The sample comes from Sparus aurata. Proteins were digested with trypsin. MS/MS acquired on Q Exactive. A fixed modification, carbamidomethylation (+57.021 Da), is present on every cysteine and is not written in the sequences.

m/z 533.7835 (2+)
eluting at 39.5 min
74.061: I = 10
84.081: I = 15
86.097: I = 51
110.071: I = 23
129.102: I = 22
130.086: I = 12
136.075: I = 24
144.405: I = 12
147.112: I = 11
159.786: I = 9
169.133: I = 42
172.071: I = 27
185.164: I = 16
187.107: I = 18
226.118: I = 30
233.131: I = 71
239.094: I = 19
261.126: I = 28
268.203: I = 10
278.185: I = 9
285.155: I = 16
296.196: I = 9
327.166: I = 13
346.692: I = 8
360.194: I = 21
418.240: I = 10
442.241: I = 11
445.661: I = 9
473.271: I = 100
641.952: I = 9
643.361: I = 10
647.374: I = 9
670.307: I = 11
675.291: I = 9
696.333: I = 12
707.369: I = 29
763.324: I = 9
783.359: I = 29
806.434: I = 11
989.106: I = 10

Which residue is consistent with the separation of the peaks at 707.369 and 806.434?
The distance between the peaks is 99.065, which fits the residue mass of valine (V), 99.068.

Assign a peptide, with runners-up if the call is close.
M[Oxidation]LVAYPQTK, probability 0.99

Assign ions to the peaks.
- Imm-T, 74.061
- Imm-K-NH3, 84.081
- Imm-L/I, 86.097
- y(1)-H2O, 129.102
- y(1)-NH3, 130.086
- Imm-Y, 136.075
- y(1), 147.112
- internal-PQ, 226.118
- a(2), 233.131
- b(2), 261.126
- b(3)-CH4SO, 296.196
- internal-PQT, 327.166
- b(3), 360.194
- y(4), 473.271
- y(6), 707.369
- y(7), 806.434